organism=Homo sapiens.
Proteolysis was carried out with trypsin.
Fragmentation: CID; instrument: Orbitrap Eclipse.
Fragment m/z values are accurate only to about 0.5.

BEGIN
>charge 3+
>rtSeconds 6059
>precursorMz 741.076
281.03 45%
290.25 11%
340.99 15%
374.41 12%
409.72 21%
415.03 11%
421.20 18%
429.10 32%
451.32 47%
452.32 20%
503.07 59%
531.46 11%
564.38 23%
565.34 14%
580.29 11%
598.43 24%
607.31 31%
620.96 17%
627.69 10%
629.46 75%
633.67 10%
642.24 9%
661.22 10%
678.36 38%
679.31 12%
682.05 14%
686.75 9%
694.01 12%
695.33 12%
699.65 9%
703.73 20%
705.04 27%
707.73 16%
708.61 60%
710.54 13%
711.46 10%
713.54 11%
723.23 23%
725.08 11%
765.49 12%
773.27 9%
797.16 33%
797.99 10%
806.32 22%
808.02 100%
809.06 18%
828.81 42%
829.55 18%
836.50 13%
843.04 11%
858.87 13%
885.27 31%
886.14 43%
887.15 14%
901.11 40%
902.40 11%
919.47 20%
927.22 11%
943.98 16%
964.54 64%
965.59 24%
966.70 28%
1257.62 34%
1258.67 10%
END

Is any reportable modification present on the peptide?
Yep: a TMTpro tag on the N-terminus.

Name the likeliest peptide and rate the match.
  [TMTpro]-FLLSAQPLQLQAWMDR: 99%

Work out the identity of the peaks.
y2	290.25
y3	421.20
y4	607.31
y6	806.32
y7	919.47
y10	1257.62
y10^2+	629.46
y14^2+	828.81
y15^2+	885.27
b4	765.49
b5	836.50
b6	964.54
b10^2+	708.61
b12^2+	808.02
b13^2+	901.11
b14^2+	966.70
y5-NH3	661.22
y7-NH3	902.40
b10-H2O^2+	699.65
y5 or b3	678.36
b6 M+1	965.59
y10 M+1	1258.67

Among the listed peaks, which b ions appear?
b4, b5, b6, b10, b12, b13 and b14.

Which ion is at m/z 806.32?
m/z 806.32 is labelled y6, which refers to the last 6 residues (QAWMDR), charge 1+.